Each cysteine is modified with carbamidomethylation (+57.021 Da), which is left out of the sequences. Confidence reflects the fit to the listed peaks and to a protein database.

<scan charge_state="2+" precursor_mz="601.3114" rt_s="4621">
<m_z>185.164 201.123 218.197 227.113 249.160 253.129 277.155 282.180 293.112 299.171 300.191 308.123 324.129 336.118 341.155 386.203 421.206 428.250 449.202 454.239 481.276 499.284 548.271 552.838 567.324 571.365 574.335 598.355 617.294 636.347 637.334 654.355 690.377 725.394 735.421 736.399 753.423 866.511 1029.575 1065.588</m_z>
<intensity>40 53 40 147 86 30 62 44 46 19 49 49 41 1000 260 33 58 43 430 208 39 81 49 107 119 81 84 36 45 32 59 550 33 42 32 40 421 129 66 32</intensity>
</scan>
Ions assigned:
201.123 → int. SL
227.113 → y_2
249.160 → int. YL-28
277.155 → int. YL
282.180 → int. LVS-18
299.171 → int. INA
300.191 → int. LVS
308.123 → a_2
324.129 → y_3-17
336.118 → b_2
341.155 → y_3
421.206 → a_3
428.250 → int. SLIN
449.202 → b_3
454.239 → y_4
548.271 → b_4
567.324 → y_5
617.294 → b_5-18
636.347 → y_6-18
637.334 → y_6-17
654.355 → y_6
736.399 → y_7-17
753.423 → y_7
866.511 → y_8
1029.575 → y_9
Leading candidate: (carb)-EYLVSLINAH
ID confidence: confident
Could also be: none in contention
Modified residues: carbamylation on the N-terminus | Calculated mass: 1200.6139 Da | Error: -4.7 ppm | Intensity explained: 84% | Source protein: E3 ubiquitin-protein ligase RNF31 (RNF31, Q96EP0) | Residues: 1004-1013 | Observed mass: 1200.608 Da | Order not shown by the fragments: A9-H10

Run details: Derived from Homo sapiens. Recorded for this sample: strain: BT-474; material: cultured breast cancer cells; extract: full proteome, hydrophilic strong anion exchange fractionation; fraction: 17. Peptides were fragmented with HCD.